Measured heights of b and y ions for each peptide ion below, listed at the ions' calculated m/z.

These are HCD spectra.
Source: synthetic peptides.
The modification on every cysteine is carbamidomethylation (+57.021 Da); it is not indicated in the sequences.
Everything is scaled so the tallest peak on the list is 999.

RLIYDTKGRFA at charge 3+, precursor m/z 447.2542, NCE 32
237.123 40 y2
270.192 80 b2
289.674 110 y5^2
331.187 60 b5^2
340.198 320 y6^2
383.277 280 b3
393.224 10 y3
450.246 999 y4
479.243 20 y8^2
546.340 140 b4
552.320 20 b9^2
578.341 260 y5
661.367 859 b5
679.389 140 y6
762.414 50 b6
794.416 70 y7
957.479 20 y8

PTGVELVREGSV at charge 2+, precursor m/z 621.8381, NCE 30
118.086 70 y1
199.108 519 b2
205.118 70 y2
256.129 320 b3
355.198 380 b4
484.240 130 b5
491.272 60 b9^2
519.783 70 b10^2
547.283 280 y5
563.299 170 b11^2
573.312 60 y11^2
597.324 100 b6
646.352 380 y6
696.393 60 b7
759.436 370 y7
852.494 50 b8
888.479 889 y8
987.547 170 y9
1044.568 999 y10
1145.616 629 y11

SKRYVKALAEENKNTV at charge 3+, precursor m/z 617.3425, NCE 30
118.086 91 y1
219.134 272 y2
381.735 363 b6^2
417.253 454 b7^2
461.272 136 y4
473.795 999 b8^2
509.314 681 b9^2
573.835 272 b10^2
575.315 91 y5
634.367 182 b5
638.356 182 b11^2
695.378 227 b12^2
704.357 227 y6
759.425 500 b13^2
762.462 272 b6
816.447 318 b14^2
833.400 136 y7
833.499 136 b7
866.971 136 b15^2
904.437 409 y8
946.583 45 b8
1017.521 91 y9

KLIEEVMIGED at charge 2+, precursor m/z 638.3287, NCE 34
134.045 440 y1
242.186 70 b2
263.087 130 y2
320.109 300 y3
355.270 180 b3
356.716 20 b6^2
422.236 10 b7^2
433.193 170 y4
484.313 80 b4
564.233 50 y5
613.356 180 b5
712.424 639 b6
843.464 999 b7
956.549 240 b8
1013.570 200 b9

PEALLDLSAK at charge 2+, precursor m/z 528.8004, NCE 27
147.113 131 y1
218.150 50 y2
227.103 555 b2
298.140 333 b3
305.182 71 y3
411.224 141 b4
418.266 172 y4
524.308 61 b5
533.293 141 y5
639.335 121 b6
646.377 323 y6
759.461 323 y7
830.498 999 y8
959.541 484 y9

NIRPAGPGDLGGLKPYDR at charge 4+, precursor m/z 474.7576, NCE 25
175.119 60 y1
192.621 10 b3^2
228.134 40 b2
275.635 30 y4^2
339.682 10 y5^2
340.194 40 y9^3
382.214 30 b8^2
384.235 50 b3
424.735 40 y7^2
429.895 769 y12^3
439.728 10 b9^2
448.902 110 y13^3
453.246 490 y8^2
504.932 110 y15^3
509.788 260 y9^2
536.295 10 b16^3
550.262 160 y4
552.325 70 b5
556.965 999 y16^3
567.301 170 y10^2
594.660 290 y17^3
595.812 609 y11^2
609.347 290 b6
644.338 270 y12^2
672.849 90 y13^2
678.357 40 y5
708.367 20 y14^2
756.894 30 y15^2
878.448 60 b9
905.484 10 y8
991.532 30 b10

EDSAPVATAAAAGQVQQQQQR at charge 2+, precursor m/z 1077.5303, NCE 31
175.119 150 y1
245.077 40 b2
303.178 120 y2
332.109 90 b3
403.146 80 b4
431.236 160 y3
500.199 70 b5
559.295 190 y4
599.267 60 b6
670.304 130 b7
687.353 250 y5
692.358 20 y13^2
771.352 70 b8
815.412 460 y6
842.389 70 b9
876.461 110 y17^2
913.426 70 b10
914.480 330 y7
984.463 40 b11
1042.539 170 y8
1055.500 40 b12
1099.560 999 y9
1170.597 829 y10
1241.635 799 y11
1312.672 719 y12
1383.709 519 y13
1467.707 30 b16
1484.756 529 y14
1555.794 380 y15
1654.862 60 y16
1751.915 160 y17